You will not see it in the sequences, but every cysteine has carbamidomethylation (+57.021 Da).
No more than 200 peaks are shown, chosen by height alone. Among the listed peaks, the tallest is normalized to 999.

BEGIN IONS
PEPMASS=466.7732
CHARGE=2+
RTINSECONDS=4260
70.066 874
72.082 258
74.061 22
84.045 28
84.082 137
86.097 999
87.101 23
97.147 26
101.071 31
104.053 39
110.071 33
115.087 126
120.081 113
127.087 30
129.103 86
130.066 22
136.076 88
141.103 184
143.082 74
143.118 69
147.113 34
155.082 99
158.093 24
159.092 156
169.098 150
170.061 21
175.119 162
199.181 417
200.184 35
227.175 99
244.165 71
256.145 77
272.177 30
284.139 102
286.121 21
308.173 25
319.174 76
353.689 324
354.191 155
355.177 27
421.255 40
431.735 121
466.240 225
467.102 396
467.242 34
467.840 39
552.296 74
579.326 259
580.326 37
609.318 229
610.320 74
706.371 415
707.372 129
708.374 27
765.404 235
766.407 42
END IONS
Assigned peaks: imm P = 70.07, imm V = 72.08, imm L/I = 86.10, imm L/I iso1 = 87.10, imm M = 104.05, imm F = 120.08, int(PG-CO) = 127.09, int(PG) = 155.08, y1-NH3 = 158.09, y1 = 175.12, a2 = 199.18, a2 iso1 = 200.18, b2 = 227.18, int(PGM) = 286.12, y6++ = 353.69, y6++ iso1 = 354.19, y3 = 421.26, y4 = 552.30, y5 = 609.32, y5 iso1 = 610.32, y6 = 706.37, y6 iso1 = 707.37, y6 iso2 = 708.37
Potential peptides: {"ILPGMFVR": 0.99}
Chemical formula: C44H73N11O9S
Precursor mass error: +0.5 ppm
Explained intensity: 60%
Cleavages seen: 5 of 7
Stretches of unproven order: F6-V7

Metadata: Taxonomy: Paracoccus denitrificans PD1222. Proteins were cut into peptides with trypsin. Which instrument? Q Exactive.